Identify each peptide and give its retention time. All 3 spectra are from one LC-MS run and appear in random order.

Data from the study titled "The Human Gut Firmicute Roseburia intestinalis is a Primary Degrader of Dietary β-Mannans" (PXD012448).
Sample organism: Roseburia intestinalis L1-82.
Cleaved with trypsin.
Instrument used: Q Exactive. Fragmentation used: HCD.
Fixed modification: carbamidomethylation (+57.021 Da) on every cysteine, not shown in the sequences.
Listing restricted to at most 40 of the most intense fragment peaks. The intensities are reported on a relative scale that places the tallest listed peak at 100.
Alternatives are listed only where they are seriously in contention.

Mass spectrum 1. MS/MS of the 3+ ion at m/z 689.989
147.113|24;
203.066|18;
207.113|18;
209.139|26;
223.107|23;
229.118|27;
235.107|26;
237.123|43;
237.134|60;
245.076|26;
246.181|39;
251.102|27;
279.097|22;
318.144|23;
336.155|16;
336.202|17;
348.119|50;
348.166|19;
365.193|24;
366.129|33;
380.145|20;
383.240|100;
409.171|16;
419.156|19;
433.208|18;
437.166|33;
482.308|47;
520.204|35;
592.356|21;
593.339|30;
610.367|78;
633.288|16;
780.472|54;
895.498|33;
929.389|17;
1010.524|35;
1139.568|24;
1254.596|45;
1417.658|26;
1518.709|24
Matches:
1. IN[Deamidated]SYATYDEDDGIQVHVK (confidence 98%)
Annotation:
147.113|24 y1;
203.066|18 int. N[Deamidated]S;
207.113|18 int. YA-CO;
209.139|26 int. VH-CO;
223.107|23 int. SY-CO;
229.118|27 b2;
235.107|26 int. YA;
237.123|43 none;
237.134|60 int. VH;
245.076|26 int. DE;
246.181|39 y2;
251.102|27 int. SY;
279.097|22 int. YD;
318.144|23 int. YAT-H2O;
336.155|16 int. YAT;
336.202|17 int. VHV;
348.119|50 int. N[Deamidated]SY-H2O;
348.166|19 none;
365.193|24 int. QVH;
366.129|33 int. N[Deamidated]SY;
380.145|20 int. TYD;
383.240|100 y3;
409.171|16 none;
419.156|19 none;
433.208|18 none;
437.166|33 int. N[Deamidated]SYA;
482.308|47 y4;
520.204|35 none;
592.356|21 none;
593.339|30 y5-NH3;
610.367|78 y5;
633.288|16 b6-H2O;
780.472|54 y7;
895.498|33 y8;
929.389|17 b8;
1010.524|35 y9;
1139.568|24 y10;
1254.596|45 y11;
1417.658|26 y12;
1518.709|24 y13
RT (min): 27.0

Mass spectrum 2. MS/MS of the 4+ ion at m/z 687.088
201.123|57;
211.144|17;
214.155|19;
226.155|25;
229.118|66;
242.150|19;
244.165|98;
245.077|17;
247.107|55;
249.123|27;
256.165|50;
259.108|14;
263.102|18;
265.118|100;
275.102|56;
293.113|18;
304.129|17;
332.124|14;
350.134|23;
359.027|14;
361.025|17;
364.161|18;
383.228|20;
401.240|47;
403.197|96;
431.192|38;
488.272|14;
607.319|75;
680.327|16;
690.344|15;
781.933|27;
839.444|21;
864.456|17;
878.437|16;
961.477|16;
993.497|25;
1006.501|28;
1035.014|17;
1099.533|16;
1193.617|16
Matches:
1. EYGVVEFDEN[Deamidated]GKALSIEEKPEHPK (confidence 98%)
Annotation:
201.123|57 int. LS;
211.144|17 none;
214.155|19 none;
226.155|25 y2-H2O;
229.118|66 int. VE;
242.150|19 none;
244.165|98 y2;
245.077|17 int. DE;
247.107|55 none;
249.123|27 none;
256.165|50 int. GVV;
259.108|14 none;
263.102|18 int. FD;
265.118|100 a2;
275.102|56 b2-H2O;
293.113|18 b2;
304.129|17 none;
332.124|14 b3-H2O;
350.134|23 b3;
359.027|14 none;
361.025|17 none;
364.161|18 int. PEH;
383.228|20 none;
401.240|47 none;
403.197|96 none;
431.192|38 b4-H2O;
488.272|14 none;
607.319|75 y5;
680.327|16 none;
690.344|15 y18+++;
781.933|27 y14++;
839.444|21 y15++;
864.456|17 y7;
878.437|16 none;
961.477|16 y17++;
993.497|25 y8;
1006.501|28 none;
1035.014|17 y18++;
1099.533|16 y19++;
1193.617|16 y10
RT (min): 26.1

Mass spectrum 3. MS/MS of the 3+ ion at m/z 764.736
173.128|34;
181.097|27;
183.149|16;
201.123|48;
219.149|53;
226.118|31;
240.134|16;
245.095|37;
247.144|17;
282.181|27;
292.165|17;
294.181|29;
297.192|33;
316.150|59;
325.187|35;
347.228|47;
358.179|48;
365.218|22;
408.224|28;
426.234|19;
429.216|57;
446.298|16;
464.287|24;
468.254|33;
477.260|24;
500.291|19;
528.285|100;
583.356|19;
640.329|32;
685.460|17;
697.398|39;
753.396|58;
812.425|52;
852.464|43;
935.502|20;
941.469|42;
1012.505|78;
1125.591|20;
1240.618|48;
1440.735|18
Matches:
1. M[Oxidation]PIAVPAGVTVDIAEN[Deamidated]NHVTVK (confidence 90%)
2. M[Oxidation]PIAVPAGVTVDIAENN[Deamidated]HVTVK (confidence 10%)
Annotation, assuming the first:
173.128|34 int. VT-CO;
181.097|27 b2-CH4SO;
183.149|16 none;
201.123|48 int. VT;
219.149|53 none;
226.118|31 int. PAG;
240.134|16 none;
245.095|37 b2;
247.144|17 none;
282.181|27 int. PIA;
292.165|17 none;
294.181|29 b3-CH4SO;
297.192|33 none;
316.150|59 int. TVD;
325.187|35 int. VPAG;
347.228|47 y3;
358.179|48 b3;
365.218|22 b4-CH4SO;
408.224|28 none;
426.234|19 int. PAGVT;
429.216|57 b4;
446.298|16 y4;
464.287|24 b5-CH4SO;
468.254|33 none;
477.260|24 none;
500.291|19 a5;
528.285|100 b5;
583.356|19 y5;
640.329|32 none;
685.460|17 none;
697.398|39 y6;
753.396|58 b8;
812.425|52 y7;
852.464|43 b9;
935.502|20 b10-H2O;
941.469|42 y8;
1012.505|78 y9;
1125.591|20 y10;
1240.618|48 y11;
1440.735|18 y13
RT (min): 37.4